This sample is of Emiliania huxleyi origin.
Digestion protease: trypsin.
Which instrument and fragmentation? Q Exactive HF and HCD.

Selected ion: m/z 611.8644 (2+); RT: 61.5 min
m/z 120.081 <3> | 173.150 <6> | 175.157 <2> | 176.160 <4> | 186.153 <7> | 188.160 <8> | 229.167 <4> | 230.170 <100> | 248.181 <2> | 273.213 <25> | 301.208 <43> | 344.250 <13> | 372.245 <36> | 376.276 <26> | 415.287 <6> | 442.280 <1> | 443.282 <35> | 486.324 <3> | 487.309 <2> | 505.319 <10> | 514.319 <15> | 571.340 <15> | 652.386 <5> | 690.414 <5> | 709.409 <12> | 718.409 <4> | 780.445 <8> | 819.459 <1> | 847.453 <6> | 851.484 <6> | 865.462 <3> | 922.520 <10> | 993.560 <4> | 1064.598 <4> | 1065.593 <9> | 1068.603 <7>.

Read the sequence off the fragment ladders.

A precursor at m/z 611.8644 with charge 2+ means a neutral mass of 1221.714 Da.

y ions, from the C-terminus, starting at water plus a proton (19.018):
y1 376.276: +357.258 = K(+229.16)
y2 505.319: +129.043 = E
y3 652.386: +147.067 = F
y4 709.409: +57.023 = G
y5 780.445: +71.036 = A
y6 851.484: +71.039 = A
y7 922.520: +71.036 = A
Step from the last y ion to MH+: 300.20 = A with the terminal +229.16

We read the b series from the N-terminus, starting from a proton (1.007):
b1 301.208: +300.201 = A with the terminal +229.16
b2 372.245: +71.037 = A
b3 443.282: +71.037 = A
b4 514.319: +71.037 = A
b5 571.340: +57.021 = G
b6 718.409: +147.069 = F
b7 847.453: +129.044 = E
Going from the last b ion to the whole peptide (MH+ minus water): 357.26 = K(+229.16)

The matching sequence is [TMT6plex]-AAAAGFEK[TMT6plex], which has a calculated mass of 1221.712 Da.

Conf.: 0.99
Explained peaks: imm. F (120.081) | tag ion (230.170) | a1 (273.213) | b1 (301.208) | a2 (344.250) | b2 (372.245) | y1 (376.276) | a3 (415.287) | b3 (443.282) | a4 (486.324) | y2-18 (487.309) | y2 (505.319) | b4 (514.319) | b5 (571.340) | y3 (652.386) | a6 (690.414) | y4 (709.409) | b6 (718.409) | y5 (780.445) | a7 (819.459) | b7 (847.453) | y6 (851.484) | y7 (922.520)